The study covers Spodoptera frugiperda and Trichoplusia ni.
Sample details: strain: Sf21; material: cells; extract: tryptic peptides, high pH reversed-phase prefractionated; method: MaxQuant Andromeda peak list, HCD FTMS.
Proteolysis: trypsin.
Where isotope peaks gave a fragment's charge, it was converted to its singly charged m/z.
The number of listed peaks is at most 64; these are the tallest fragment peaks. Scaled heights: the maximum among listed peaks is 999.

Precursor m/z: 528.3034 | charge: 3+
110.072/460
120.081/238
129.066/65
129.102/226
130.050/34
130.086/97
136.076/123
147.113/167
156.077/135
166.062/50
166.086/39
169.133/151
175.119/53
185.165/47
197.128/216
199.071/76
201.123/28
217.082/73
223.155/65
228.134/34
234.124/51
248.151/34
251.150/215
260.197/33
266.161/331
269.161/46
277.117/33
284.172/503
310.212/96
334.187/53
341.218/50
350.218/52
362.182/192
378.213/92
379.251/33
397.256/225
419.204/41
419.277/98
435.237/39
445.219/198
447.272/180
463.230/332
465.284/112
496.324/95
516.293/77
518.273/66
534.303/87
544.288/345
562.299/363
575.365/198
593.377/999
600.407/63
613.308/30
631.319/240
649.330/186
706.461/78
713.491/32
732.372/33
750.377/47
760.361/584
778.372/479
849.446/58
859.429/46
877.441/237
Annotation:
mz,ion
593.377,y(5)
760.361,b(7)-H2O
284.172,y(2)
778.372,b(7)
110.072,immonium H
562.299,b(5)
544.288,b(10)++
463.230,b(4)
266.161,y(2)-H2O
631.319,b(6)-H2O
877.441,b(8)
129.102,y(1)-H2O
397.256,y(3)
197.128,a(2)
251.150,internal LH
445.219,b(4)-H2O
362.182,b(3)
649.330,b(6)
447.272,internal PVIH
147.113,y(1)
130.086,y(1)-NH3
310.212,internal VLP
496.324,y(4)
534.303,a(5)
706.461,y(6)
199.071,internal SE-H2O
217.082,internal SE
223.155,internal LH-CO
849.446,a(8)
334.187,a(3)
350.218,internal VIH
750.377,a(7)
859.429,b(8)-H2O
435.237,a(4)
201.123,internal TV
Peptide: (pyro)-QLHTVSEVLPVIHK
Posterior probability: 99%
Not ruled out: -
Theoretical neutral mass: 1581.8879 Da | Mass error: +0.3 ppm | Bond coverage: 11 of 13 | Precursor neutral mass: 1581.888 Da | Order not shown by the fragments: Q1-H3